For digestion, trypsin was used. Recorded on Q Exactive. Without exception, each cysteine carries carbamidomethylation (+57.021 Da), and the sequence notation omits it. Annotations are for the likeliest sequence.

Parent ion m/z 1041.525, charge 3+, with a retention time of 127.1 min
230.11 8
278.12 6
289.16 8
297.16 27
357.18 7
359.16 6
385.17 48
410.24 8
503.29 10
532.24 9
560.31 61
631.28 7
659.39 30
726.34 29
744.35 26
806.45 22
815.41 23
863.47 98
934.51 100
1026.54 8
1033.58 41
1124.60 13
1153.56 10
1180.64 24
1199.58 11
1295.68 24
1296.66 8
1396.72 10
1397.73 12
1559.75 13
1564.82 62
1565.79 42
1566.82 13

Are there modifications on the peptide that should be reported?
None.

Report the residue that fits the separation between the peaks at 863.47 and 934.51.
The residue mass of alanine (A) is 71.04, which matches the gap of 71.04.

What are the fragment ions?
y2 289.16; y4 503.29; y5 560.31; y6 659.39; y7 806.45; y8 863.47; y9 934.51; y10 1033.58; y11 1180.64; y12 1295.68; y13 1396.72; y15 1564.82; b4 357.18; b8 744.35; b12 1153.56; b8-18 726.34; int. QT 230.11; int. PAQ 297.16; int. PATD 385.17; int. PAQI 410.24; int. PATDF 532.24; y13 M+1 1397.73

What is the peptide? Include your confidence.
GIADQTGTPAQIYNQPATDFVAGFVGTLNR (prob. 0.99)

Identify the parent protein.
ABC transporter related protein (Pden_0832, A1B0A0), residues 210 to 239.

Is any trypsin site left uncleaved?
No missed cleavages.

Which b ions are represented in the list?
b4, b8 and b12.